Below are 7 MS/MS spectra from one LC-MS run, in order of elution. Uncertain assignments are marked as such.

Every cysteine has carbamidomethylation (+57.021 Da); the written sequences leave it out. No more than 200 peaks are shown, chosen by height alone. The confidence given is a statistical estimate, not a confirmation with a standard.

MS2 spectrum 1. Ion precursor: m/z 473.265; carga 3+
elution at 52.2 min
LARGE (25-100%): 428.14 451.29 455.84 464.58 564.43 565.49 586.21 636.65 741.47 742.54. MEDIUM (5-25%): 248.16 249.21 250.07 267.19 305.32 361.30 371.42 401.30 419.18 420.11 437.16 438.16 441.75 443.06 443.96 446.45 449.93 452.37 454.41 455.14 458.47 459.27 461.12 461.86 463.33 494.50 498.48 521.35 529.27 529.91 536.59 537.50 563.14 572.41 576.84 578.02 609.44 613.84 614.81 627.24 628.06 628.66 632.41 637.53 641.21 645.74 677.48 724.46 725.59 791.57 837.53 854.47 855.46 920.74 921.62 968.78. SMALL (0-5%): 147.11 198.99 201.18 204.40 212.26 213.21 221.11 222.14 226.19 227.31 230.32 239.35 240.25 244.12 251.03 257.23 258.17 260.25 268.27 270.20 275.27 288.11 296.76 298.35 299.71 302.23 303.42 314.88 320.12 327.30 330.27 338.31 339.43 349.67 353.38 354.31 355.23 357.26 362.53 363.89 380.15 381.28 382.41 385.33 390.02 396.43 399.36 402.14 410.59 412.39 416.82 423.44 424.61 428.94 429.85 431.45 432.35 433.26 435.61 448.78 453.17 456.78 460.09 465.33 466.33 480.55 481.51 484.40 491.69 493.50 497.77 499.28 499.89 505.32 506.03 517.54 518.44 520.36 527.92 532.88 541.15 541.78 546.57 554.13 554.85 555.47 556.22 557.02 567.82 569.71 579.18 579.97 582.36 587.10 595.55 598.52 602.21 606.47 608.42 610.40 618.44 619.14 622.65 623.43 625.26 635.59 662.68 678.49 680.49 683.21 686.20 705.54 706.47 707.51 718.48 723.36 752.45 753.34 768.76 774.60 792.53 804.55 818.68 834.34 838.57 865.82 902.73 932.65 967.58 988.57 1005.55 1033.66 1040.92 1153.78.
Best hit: HEAIILNEHLTK (prob. 0.99)
Theoretical neutral mass: 1416.7725 Da | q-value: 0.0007 | Protein: GRIP domain-containing protein RUD3 (RUD3, Q12234)
Peaks accounted for: {"248.16": "y2", "267.19": "b2", "338.31": "b3", "361.30": "y3", "371.42": "y6 2+", "428.14": "y7 2+", "433.26": "b4-H2O", "451.29": "b4", "452.37": "b4 isotope", "461.12": "b8 2+", "484.40": "y8 2+", "498.48": "y4", "529.27": "b9 2+", "564.43": "b5", "586.21": "b10 2+", "609.44": "y5-H2O", "636.65": "b11 2+", "641.21": "y11 2+", "677.48": "b6", "678.49": "b6 isotope", "724.46": "y6-NH3", "725.59": "y6-NH3 isotope", "741.47": "y6", "742.54": "y6 isotope", "791.57": "b7", "792.53": "b7 isotope", "837.53": "y7-NH3", "838.57": "y7-NH3 isotope", "854.47": "y7", "855.46": "y7 isotope", "967.58": "y8"}

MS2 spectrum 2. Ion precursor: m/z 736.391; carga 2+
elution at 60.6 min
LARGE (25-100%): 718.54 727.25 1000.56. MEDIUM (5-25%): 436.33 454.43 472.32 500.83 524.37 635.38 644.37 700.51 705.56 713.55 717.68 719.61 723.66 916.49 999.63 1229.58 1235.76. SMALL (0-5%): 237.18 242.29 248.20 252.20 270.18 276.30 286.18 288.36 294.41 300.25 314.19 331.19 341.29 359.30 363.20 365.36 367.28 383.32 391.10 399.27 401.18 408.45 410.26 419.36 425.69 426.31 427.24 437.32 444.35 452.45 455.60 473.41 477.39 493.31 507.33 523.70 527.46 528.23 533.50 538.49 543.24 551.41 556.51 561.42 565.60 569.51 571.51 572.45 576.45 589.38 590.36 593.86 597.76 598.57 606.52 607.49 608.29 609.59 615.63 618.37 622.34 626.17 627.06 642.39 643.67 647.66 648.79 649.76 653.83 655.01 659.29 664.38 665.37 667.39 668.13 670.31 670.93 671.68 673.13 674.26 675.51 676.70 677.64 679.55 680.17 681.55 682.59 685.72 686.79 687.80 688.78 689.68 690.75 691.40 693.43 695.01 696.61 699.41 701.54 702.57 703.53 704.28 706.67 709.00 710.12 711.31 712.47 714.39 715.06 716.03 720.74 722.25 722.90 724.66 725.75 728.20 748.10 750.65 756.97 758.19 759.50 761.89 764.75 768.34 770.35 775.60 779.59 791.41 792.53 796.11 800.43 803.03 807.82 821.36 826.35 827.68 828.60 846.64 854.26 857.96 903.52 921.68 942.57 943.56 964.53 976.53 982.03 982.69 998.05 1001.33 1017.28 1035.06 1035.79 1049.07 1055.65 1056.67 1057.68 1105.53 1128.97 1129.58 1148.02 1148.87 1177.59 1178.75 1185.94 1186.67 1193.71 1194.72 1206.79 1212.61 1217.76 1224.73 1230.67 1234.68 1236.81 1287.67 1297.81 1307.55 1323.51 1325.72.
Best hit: no peptide assigned

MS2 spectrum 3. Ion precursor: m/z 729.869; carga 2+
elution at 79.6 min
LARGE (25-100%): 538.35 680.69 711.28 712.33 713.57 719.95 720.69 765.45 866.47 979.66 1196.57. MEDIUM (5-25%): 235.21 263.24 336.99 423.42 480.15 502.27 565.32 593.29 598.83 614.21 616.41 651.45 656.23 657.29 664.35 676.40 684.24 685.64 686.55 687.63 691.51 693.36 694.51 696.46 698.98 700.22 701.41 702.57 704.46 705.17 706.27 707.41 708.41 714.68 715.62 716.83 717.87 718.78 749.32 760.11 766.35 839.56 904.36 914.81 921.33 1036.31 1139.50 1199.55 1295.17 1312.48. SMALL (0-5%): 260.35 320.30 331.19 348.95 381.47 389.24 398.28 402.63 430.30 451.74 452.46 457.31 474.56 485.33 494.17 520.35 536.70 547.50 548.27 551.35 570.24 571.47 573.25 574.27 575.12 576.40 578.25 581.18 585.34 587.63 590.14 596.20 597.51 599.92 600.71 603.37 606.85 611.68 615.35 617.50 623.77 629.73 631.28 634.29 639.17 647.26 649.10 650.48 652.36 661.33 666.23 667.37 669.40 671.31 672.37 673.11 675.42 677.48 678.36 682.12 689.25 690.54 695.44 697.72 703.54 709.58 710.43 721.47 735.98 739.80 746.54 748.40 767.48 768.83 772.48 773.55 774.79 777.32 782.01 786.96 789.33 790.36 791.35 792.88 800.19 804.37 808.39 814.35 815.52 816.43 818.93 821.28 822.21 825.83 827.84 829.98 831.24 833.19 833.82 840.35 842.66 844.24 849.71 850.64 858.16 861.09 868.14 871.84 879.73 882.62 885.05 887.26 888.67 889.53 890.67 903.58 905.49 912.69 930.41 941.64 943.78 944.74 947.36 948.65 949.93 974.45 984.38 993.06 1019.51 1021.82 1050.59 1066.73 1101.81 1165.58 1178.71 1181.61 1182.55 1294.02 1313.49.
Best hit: VYGCITNIDYLK (prob. 0.99)
Theoretical neutral mass: 1457.7225 Da | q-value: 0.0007 | Protein: Urea amidolyase (DUR1,2, P32528)
Peaks accounted for: {"235.21": "a2", "263.24": "b2", "423.42": "y3", "480.15": "b4", "538.35": "y4", "565.32": "a5", "593.29": "b5", "598.83": "y10 2+", "651.45": "y5", "652.36": "y5 isotope", "676.40": "b6-H2O", "677.48": "b6-H2O isotope", "680.69": "y11 2+", "720.69": "precursor-H2O 2+", "765.45": "y6", "766.35": "y6 isotope", "790.36": "b7-H2O", "791.35": "b7-NH3", "808.39": "b7", "866.47": "y7", "921.33": "b8", "979.66": "y8", "1019.51": "b9-NH3", "1139.50": "y9", "1182.55": "b10-NH3", "1196.57": "y10", "1199.55": "b10"}

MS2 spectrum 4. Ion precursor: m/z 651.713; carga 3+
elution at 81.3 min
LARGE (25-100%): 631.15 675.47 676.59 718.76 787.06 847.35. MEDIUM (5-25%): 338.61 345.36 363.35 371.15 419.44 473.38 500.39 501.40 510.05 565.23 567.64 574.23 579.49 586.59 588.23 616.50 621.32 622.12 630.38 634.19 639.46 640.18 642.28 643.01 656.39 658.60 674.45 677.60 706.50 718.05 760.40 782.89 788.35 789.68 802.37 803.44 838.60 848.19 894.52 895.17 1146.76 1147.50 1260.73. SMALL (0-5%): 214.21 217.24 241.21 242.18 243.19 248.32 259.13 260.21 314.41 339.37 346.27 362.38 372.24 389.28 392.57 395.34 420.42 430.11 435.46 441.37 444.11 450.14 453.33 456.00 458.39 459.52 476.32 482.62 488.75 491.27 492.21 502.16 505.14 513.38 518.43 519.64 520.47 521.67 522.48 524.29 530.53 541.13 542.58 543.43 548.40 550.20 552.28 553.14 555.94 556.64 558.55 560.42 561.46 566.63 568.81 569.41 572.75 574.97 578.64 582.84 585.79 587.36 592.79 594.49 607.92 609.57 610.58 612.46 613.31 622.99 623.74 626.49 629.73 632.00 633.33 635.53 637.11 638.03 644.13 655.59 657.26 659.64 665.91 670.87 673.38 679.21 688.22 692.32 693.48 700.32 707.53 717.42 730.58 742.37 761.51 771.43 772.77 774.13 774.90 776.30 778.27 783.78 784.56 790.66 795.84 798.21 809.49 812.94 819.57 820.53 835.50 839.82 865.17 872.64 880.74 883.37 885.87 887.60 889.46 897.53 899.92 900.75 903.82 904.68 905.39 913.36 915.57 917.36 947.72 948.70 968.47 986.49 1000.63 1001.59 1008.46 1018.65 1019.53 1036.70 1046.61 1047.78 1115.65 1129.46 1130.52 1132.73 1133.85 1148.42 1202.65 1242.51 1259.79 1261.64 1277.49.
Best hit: RGRPPIIDLPYIQRMK (prob. 0.85) or something else (prob. 0.15)
Theoretical neutral mass: 1952.1142 Da | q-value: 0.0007 | Protein: Chromatin structure-remodeling complex subunit RSC2 (RSC2, Q06488)
Peaks accounted for: {"631.15": "b11-H2O 2+", "640.18": "b11 2+", "675.47": "y5", "838.60": "y6 or b14 2+", "895.17": "b15-H2O 2+", "1018.65": "b9", "1260.73": "b11-H2O", "1261.64": "b11-H2O isotope"}

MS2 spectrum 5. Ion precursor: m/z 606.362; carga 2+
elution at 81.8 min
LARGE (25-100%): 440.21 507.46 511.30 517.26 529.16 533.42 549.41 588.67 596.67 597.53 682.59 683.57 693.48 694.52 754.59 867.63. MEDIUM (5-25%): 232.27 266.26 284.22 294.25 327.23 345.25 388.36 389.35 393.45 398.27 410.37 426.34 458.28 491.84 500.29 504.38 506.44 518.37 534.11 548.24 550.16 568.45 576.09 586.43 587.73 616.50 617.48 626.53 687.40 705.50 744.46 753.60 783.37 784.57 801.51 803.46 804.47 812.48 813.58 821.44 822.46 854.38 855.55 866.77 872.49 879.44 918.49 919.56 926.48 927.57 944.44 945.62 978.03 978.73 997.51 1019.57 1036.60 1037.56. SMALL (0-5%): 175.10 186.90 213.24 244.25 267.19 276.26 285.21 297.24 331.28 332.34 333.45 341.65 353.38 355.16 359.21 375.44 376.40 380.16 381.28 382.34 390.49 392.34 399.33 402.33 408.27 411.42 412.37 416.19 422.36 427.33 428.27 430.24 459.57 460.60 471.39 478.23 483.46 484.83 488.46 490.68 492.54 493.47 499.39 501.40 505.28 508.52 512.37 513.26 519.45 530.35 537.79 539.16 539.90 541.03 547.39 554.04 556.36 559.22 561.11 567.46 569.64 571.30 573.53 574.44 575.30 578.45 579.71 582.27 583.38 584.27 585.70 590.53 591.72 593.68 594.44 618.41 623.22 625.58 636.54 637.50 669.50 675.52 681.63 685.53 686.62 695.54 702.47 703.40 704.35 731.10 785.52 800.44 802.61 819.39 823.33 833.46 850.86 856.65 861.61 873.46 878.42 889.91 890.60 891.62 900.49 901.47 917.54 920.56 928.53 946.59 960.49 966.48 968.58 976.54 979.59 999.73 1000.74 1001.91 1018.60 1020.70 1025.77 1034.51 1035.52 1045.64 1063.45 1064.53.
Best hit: no peptide assigned

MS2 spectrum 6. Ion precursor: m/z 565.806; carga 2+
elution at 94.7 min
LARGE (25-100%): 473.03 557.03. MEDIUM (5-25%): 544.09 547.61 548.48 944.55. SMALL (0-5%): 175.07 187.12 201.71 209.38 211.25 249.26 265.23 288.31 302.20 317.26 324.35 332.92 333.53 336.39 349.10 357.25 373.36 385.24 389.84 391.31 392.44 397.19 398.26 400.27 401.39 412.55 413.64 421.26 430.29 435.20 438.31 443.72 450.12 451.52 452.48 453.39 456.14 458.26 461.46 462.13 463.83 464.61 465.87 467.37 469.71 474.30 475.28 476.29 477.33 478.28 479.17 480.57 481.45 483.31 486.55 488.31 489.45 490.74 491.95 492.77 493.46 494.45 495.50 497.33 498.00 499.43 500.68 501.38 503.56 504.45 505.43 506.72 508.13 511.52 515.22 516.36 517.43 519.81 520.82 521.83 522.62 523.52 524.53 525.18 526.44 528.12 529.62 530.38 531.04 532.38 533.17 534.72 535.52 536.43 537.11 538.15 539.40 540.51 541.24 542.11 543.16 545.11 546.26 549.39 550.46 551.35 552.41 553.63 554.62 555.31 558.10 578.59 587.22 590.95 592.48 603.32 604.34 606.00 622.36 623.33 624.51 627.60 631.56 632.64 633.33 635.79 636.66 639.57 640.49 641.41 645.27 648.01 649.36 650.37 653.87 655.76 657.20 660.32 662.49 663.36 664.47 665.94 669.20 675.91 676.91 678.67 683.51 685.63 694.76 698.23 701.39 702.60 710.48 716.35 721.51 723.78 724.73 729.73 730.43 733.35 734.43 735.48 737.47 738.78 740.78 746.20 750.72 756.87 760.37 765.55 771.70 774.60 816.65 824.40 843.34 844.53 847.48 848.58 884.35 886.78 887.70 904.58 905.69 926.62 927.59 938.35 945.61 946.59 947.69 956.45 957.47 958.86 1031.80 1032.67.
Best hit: VSPLMEWIR (prob. 0.99)
Theoretical neutral mass: 1129.5954 Da | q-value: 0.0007 | Protein: Glycogenin-2 (GLG2, P47011)
Peaks accounted for: {"473.03": "y7 2+", "474.30": "y3", "475.28": "y3 isotope", "516.36": "y8 2+", "557.03": "precursor-H2O 2+", "603.32": "y4", "604.34": "y4 isotope", "734.43": "y5", "735.48": "y5 isotope", "944.55": "y7", "945.61": "y7 isotope"}

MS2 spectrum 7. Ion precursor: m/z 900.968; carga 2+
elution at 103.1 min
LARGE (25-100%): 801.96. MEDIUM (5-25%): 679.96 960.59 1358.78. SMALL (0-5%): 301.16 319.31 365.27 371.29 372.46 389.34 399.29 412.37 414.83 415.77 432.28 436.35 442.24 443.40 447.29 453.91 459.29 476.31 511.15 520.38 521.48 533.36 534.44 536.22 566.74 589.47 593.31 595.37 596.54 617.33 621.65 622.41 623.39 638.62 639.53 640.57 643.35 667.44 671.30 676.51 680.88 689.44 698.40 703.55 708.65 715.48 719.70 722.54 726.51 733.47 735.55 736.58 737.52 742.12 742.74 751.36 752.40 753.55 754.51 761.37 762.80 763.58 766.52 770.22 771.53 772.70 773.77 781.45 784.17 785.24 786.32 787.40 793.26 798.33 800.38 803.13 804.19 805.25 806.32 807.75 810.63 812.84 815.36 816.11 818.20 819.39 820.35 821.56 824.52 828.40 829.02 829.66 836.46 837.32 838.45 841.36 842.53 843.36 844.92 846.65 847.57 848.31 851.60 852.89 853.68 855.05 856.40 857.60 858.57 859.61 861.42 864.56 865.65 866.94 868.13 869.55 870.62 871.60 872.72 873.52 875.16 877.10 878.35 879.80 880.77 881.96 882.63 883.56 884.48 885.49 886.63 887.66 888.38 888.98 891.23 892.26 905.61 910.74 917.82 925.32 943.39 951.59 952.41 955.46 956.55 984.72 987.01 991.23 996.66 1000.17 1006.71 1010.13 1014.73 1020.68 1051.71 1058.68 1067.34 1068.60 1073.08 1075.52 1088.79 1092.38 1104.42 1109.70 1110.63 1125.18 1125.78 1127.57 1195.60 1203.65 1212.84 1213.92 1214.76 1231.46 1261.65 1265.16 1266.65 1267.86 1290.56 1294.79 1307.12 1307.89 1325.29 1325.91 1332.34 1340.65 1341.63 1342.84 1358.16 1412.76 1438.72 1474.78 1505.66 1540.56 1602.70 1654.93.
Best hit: VVPFPWDNLGSLSQNK (prob. 0.90)
Theoretical neutral mass: 1799.9206 Da | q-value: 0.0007 | Protein: Cytoplasmic export protein 1 (CEX1, Q12453)
Peaks accounted for: {"679.96": "y12 2+", "793.26": "y14-H2O 2+", "801.96": "y14 2+", "960.59": "y9", "1358.78": "y12", "1602.70": "y14"}

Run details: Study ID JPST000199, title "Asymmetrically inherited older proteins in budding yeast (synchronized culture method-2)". Origin (species): Saccharomyces cerevisiae. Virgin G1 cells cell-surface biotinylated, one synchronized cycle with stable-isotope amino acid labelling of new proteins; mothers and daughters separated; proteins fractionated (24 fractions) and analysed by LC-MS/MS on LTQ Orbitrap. Conditions of this sample: run type: fraction series; material: mother cells; time: one synchronized cell cycle from virgin G1 cells; fraction: 11. Enzyme: trypsin. Source instrument: LTQ Orbitrap. Low-resolution MS/MS; allow 0.5 m/z on fragment masses.